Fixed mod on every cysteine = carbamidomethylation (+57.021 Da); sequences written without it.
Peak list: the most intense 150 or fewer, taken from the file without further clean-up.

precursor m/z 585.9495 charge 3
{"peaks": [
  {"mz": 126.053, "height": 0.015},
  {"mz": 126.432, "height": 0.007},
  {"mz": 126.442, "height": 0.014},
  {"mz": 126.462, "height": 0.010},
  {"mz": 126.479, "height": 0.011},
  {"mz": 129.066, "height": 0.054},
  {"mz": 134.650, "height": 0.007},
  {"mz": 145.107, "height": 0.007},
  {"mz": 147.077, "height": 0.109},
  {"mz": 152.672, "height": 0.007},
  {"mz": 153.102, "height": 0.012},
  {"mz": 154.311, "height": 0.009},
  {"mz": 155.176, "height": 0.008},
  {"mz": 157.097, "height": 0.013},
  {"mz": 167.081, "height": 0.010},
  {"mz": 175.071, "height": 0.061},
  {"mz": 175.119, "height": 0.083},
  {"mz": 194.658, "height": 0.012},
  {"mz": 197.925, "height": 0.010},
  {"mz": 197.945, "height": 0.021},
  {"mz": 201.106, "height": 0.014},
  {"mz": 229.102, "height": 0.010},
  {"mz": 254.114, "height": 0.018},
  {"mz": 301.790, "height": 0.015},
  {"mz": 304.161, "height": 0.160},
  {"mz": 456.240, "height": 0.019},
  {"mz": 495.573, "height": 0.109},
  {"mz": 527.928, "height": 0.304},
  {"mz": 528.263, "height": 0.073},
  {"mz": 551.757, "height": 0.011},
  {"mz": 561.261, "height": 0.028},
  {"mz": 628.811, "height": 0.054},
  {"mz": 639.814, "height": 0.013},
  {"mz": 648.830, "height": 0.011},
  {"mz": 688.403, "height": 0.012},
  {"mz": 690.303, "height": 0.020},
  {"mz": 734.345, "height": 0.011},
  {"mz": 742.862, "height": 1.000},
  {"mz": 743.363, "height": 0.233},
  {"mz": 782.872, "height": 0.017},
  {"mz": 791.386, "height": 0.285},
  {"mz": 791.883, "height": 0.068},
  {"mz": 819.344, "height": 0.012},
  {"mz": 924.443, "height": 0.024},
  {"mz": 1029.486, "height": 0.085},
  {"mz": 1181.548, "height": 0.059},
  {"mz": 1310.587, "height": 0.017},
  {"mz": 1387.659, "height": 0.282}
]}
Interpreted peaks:
a2	147.077
b2	175.071
y1	175.119
PM-CO internal	201.106
PM internal	229.102
b3-H2O	254.114
y2	304.161
PMAR internal	456.240
y12^3	495.573
y13^3	527.928
y13^3+i	528.263
y4	561.261
y10^2	628.811
y5	690.303
y12-NH3^2	734.345
y12^2	742.862
y12^2+i	743.363
y13-NH3^2	782.872
y13^2	791.386
y13^2+i	791.883
y6	819.344
y8	1029.486
y11	1387.659
Possible sequences:
1. SSPPMARPIEEQEER, 99%
Mods: none | Bonds covered: 10 of 14 | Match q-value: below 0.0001 | From protein: Oxysterol-binding protein (SMACR_02977, A0A8S8ZZK9) | Taxon: Sordaria macrospora

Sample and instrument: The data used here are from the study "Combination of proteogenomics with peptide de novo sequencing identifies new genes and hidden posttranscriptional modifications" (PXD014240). The sample derives from Sordaria macrospora. Conditions of this sample: strain: R19027 (wild type); genotype: wild type; genome: PRJNA391581; material: mycelium; time: 7 days; medium: BMM liquid medium; method: trypsin digestion, pH 8. Protease used: trypsin.